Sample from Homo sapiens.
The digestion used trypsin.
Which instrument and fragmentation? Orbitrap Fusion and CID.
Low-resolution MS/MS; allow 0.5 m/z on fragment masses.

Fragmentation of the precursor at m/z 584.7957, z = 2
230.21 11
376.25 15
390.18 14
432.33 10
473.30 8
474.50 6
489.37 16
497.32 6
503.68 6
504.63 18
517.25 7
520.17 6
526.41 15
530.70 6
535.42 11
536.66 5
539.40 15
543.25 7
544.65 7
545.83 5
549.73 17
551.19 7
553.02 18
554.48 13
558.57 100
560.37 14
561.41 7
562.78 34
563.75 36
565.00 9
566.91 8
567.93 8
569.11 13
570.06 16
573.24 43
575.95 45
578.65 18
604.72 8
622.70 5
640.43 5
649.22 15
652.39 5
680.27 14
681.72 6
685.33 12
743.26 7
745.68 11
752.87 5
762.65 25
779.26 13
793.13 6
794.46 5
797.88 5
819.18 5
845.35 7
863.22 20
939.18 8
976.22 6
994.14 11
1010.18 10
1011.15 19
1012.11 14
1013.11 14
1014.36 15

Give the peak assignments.
390.18 b1, 489.37 b2, 520.17 y4, 575.95 precursor-H2O²⁺, 649.22 b3, 680.27 y5, 779.26 y6, 845.35 b5-H2O, 863.22 b5

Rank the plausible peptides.
[+229.1629]-C[+57.0215]VC[+57.0215]ITMR
Estimated confidence: near certain
Other contenders: n/a

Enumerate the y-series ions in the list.
y4, y5 and y6.

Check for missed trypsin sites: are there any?
None present.

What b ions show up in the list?
b1, b2, b3 and b5.